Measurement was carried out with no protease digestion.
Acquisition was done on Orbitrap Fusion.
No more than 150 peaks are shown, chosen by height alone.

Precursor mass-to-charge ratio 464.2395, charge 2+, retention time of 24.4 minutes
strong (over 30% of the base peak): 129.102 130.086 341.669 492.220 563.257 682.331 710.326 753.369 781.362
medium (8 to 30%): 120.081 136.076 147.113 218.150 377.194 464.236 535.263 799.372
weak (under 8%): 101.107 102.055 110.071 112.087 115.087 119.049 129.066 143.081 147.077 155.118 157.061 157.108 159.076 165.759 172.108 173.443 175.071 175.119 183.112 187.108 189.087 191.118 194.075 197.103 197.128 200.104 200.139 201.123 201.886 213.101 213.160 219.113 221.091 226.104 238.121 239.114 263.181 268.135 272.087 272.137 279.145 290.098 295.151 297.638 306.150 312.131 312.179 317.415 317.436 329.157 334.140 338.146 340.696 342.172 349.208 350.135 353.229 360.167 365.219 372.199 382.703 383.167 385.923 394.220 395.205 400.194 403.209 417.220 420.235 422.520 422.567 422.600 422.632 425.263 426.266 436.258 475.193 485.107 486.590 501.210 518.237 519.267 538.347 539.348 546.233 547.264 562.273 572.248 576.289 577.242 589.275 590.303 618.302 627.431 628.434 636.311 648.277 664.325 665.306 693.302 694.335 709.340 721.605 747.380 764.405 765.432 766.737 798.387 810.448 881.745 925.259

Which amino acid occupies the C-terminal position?
K, lysine.

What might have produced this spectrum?
YGRDAFAK
Estimated confidence: confident
Runners-up: none in contention

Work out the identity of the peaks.
147.113 is y1+ | 218.150 is y2+ | 365.219 is y3+ | 436.258 is y4+ | 764.405 is y7+ | 382.703 is y7++ | 221.091 is b2+ | 377.194 is b3+ | 492.220 is b4+ | 563.257 is b5+ | 710.326 is b6+ | 781.362 is b7+ | 129.102 is y1-H2O+ | 130.086 is y1-NH3+ | 200.139 is y2-H2O+ | 201.123 is y2-NH3+ | 747.380 is y7-NH3+ | 360.167 is b3-NH3+ | 475.193 is b4-NH3+ | 546.233 is b5-NH3+ | 693.302 is b6-NH3+ | 535.263 is a5+ | 682.331 is a6+ | 753.369 is a7+ | 464.236 is parent++ | 191.118 is int(AF-CO) | 219.113 is int(AF) | 272.137 is int(RD) | 329.157 is int(GRD) | 334.140 is int(DAF) | 400.194 is int(GRDA) | 101.107 is immonium K | 112.087 is immonium R-NH3 | 120.081 is immonium F | 136.076 is immonium Y

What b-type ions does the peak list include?
b2, b3, b4, b5, b6 and b7.